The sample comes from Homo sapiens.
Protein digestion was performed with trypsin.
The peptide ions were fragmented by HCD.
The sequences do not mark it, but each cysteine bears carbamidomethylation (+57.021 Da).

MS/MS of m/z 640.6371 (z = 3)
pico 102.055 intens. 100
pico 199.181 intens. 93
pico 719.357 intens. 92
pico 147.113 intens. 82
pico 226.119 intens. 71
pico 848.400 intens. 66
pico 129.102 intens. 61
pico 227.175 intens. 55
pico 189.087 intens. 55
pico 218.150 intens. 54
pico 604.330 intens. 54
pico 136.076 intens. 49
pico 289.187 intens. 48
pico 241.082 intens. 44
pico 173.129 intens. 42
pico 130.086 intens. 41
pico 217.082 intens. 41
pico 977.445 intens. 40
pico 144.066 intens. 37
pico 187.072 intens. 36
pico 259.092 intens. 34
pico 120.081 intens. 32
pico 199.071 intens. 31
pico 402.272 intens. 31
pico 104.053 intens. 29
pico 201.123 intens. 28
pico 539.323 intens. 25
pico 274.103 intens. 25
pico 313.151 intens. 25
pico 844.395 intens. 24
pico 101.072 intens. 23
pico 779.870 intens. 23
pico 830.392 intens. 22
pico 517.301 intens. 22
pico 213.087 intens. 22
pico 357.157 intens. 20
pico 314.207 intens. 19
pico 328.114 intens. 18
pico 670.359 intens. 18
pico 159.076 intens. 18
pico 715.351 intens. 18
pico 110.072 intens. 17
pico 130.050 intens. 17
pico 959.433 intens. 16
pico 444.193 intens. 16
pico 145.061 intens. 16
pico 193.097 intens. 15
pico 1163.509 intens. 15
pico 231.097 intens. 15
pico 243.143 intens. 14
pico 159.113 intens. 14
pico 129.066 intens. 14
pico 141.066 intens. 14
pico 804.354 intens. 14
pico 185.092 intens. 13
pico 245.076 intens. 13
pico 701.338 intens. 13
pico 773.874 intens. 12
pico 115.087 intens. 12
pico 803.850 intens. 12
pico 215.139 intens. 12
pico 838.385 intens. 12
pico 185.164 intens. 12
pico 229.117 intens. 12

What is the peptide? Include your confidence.
LLSPQMSGEEEDSDLAAK
Confidence: very strong
Runners-up: n/a

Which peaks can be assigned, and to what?
147.113 = y(1), 218.150 = y(2), 289.187 = y(3), 402.272 = y(4), 517.301 = y(5), 604.330 = y(6), 719.357 = y(7), 848.400 = y(8), 977.445 = y(9), 1163.509 = y(11), 803.850 = y(15)^2, 227.175 = b(2), 314.207 = b(3), 539.323 = b(5), 670.359 = b(6), 129.102 = y(1)-H2O, 130.086 = y(1)-NH3, 201.123 = y(2)-NH3, 830.392 = y(8)-H2O, 959.433 = y(9)-H2O, 199.181 = a(2), 145.061 = int(SG), 159.076 = int(GE-CO), 185.092 = int(SP), 187.072 = int(GE), 217.082 = int(ED-CO), 226.119 = int(PQ), 229.117 = int(DL), 231.097 = int(EE-CO), 241.082 = int(EE-H2O), 245.076 = int(ED), 259.092 = int(EE), 274.103 = int(SGE), 313.151 = int(SPQ), 357.157 = int(PQM), 444.193 = int(SPQM), 101.072 = immonium Q, 102.055 = immonium E, 104.053 = immonium M, 804.354 = y(15)^2 13C

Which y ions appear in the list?
y1, y2, y3, y4, y5, y6, y7, y8, y9, y11 and y15.

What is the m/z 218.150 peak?
Assignment for m/z 218.150: y(2), i.e. the last 2 residues (AK), charge 1+.